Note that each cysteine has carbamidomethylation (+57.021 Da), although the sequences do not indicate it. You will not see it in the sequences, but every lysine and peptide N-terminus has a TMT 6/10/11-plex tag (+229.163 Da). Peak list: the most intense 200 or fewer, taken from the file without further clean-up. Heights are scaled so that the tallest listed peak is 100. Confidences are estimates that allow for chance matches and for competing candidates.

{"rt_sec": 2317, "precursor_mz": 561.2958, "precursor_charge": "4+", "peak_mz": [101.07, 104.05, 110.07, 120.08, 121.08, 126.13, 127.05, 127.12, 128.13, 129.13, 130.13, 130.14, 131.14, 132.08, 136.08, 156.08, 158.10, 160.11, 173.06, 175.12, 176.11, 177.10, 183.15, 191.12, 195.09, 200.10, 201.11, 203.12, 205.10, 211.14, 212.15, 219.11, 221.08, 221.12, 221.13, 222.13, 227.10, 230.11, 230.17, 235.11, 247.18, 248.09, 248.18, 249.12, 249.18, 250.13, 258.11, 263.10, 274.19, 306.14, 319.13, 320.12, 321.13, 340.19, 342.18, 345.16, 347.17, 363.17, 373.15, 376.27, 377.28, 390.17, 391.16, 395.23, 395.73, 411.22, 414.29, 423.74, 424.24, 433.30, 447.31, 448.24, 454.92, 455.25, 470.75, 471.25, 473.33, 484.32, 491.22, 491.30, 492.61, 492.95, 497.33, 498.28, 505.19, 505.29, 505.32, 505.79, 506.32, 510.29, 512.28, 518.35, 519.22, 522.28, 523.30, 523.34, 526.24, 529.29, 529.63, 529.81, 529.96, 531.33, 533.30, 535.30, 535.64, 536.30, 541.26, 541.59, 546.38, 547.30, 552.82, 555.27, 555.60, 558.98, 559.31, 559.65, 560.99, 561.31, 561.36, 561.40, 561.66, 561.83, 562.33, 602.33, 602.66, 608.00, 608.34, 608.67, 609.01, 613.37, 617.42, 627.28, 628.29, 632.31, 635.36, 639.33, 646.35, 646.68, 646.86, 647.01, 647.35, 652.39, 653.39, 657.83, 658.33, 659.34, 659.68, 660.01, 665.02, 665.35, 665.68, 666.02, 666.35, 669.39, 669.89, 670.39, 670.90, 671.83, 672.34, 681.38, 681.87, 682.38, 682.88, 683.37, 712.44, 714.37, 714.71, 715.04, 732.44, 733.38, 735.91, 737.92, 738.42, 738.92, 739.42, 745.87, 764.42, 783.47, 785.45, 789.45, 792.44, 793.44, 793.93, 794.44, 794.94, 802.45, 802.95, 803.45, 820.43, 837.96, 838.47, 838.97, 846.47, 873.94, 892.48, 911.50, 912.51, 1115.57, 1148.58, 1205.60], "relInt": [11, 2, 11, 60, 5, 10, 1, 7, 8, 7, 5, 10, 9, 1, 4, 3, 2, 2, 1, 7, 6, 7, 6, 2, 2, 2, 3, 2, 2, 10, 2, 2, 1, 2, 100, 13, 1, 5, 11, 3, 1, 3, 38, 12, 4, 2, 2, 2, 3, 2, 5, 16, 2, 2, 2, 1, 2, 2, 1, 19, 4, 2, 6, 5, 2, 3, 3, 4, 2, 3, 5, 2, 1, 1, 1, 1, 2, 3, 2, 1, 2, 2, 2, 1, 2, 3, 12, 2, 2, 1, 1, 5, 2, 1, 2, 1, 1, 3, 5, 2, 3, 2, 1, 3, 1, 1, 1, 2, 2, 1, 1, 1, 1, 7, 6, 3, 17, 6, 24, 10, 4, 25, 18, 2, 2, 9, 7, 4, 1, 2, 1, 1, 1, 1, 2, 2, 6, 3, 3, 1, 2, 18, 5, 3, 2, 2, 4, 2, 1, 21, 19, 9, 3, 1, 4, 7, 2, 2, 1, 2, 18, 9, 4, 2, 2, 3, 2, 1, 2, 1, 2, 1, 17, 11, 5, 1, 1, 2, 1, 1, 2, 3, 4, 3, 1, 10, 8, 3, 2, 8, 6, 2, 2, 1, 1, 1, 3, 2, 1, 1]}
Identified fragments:
| m/z | ion |
|---|---|
| 376.27 | y1+ |
| 505.32 | y2+ |
| 652.39 | y3+ |
| 789.45 | y4+ |
| 395.23 | y4++ |
| 846.47 | y5+ |
| 423.74 | y5++ |
| 635.36 | y3-NH3+ |
| 1115.57 | y8-H2O+ |
| 714.37 | y11-H2O++ |
| 873.94 | y14-H2O++ |
| 320.12 | int. FGD |
| 347.17 | int. FAQ |
| 391.16 | int. GDFA |
| 101.07 | imm. Q |
| 110.07 | imm. H |
| 120.08 | imm. F |
| 230.17 | cleaved tag |
| 126.13 | reporter |
| 127.12 | reporter |
| 128.13 | reporter |
| 129.13 | reporter |
| 130.13 | reporter |
| 130.14 | reporter |
| 131.14 | reporter |
| 121.08 | imm. F M+1 |
| 321.13 | int. FGD M+1 |
| 377.28 | y1+ M+1 |
| 395.73 | y4++ M+1 |
| 424.24 | y5++ M+1 |
| 506.32 | y2+ M+1 |
| 653.39 | y3+ M+1 |
Top hit: TFGDFAQLASEGHFEK
Match probability: 0.90
Formula: C97[13C]8H154N22[15N]2O30
Calculated monoisotopic mass: 2241.1472 Da
Error: +3.1 ppm
Explained intensity: 26%
From protein: Chemotaxis protein (DQK91_12130, A0A6P1ZGZ8)
Location: 8-23
Organism: Oceanidesulfovibrio marinus

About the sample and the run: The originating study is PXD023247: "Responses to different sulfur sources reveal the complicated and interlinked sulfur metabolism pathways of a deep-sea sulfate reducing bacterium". Derived from Oceanidesulfovibrio marinus. Sample conditions: run type: fraction series; strain: CS1; material: cells. The proteins were cleaved with trypsin. The instrument was Q Exactive Plus, and the fragmentation method was HCD.